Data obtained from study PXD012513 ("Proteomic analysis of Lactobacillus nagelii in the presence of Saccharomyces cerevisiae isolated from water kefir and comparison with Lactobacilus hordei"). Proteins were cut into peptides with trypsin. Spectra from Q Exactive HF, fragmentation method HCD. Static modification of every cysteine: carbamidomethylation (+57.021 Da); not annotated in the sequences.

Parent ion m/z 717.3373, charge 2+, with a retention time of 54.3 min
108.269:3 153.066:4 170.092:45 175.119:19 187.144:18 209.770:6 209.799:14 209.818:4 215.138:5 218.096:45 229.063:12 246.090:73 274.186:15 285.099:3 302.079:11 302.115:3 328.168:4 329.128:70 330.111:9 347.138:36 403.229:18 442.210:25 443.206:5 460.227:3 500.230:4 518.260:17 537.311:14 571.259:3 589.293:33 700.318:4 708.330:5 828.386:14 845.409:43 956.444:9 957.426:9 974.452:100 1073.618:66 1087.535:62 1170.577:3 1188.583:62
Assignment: NMTIEQQADEVR
Reliability: very strong, 99%
Modifications: none
Formula: C57H96N18O23S
Theoretical neutral mass: 1432.6616 Da
Mass error: -1.1 ppm
Cleavages seen: 9 of 11
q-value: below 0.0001
Taxon: Liquorilactobacillus hordei
Measured neutral mass: 1432.660 Da
Order taken from the database: N1-M2
Explained peaks: 175.119 y1; 187.144 TI-CO internal; 215.138 TI internal; 218.096 a2; 229.063 b2-NH3; 246.090 b2; 274.186 y2; 329.128 b3-H2O; 330.111 b3-NH3; 347.138 b3; 403.229 y3; 442.210 b4-H2O; 460.227 b4; 518.260 y4; 571.259 b5-H2O; 589.293 y5; 708.330 prec-H2O²⁺; 828.386 y7-NH3; 845.409 y7; 956.444 y8-H2O; 957.426 y8-NH3; 974.452 y8; 1087.535 y9; 1170.577 y10-H2O; 1188.583 y10